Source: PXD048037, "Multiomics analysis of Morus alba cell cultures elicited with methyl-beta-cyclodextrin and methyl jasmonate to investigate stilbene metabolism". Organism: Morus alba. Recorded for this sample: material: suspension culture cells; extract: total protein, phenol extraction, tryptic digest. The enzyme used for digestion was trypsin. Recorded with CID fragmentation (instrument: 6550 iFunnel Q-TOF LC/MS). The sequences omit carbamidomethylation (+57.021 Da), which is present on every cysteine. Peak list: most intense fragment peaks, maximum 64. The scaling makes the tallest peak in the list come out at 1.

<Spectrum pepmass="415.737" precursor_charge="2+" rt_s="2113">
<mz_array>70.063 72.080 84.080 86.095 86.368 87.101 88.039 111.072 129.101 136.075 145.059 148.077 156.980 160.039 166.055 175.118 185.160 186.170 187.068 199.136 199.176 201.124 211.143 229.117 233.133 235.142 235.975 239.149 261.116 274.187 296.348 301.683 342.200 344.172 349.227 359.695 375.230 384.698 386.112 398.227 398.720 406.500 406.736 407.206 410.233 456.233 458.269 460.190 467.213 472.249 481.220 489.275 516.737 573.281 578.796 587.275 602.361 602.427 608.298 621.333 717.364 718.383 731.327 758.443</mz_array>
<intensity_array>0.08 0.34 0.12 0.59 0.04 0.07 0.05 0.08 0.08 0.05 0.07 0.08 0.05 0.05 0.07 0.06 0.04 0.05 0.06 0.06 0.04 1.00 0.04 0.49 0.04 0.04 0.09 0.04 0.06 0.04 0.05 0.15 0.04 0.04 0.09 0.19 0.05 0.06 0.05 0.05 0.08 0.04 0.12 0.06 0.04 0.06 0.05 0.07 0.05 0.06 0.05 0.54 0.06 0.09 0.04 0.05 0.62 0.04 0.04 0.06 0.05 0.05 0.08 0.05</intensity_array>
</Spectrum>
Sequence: DLINTVR
Confidence: 85%
Lower-ranked matches: another sequence or form (confidence 15%)
Mods: none
Molecular formula: C35H63N11O12
Monoisotopic mass: 829.4658 Da
Cleavages seen: 5 of 6
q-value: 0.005
From protein: diaminopimelate decarboxylase (L484_008751, W9RRC0)
Explained peaks:
mz,ion
175.118,y(1)
274.187,y(2)
375.230,y(3)
489.275,y(4)
602.361,y(5)
301.683,y(5)(2+)
229.117,b(2)
342.200,b(3)
472.249,y(4)-NH3
88.039,a(1)
201.124,a(2)
406.736,parent-H2O(2+)
72.080,imm. V
86.095,imm. L/I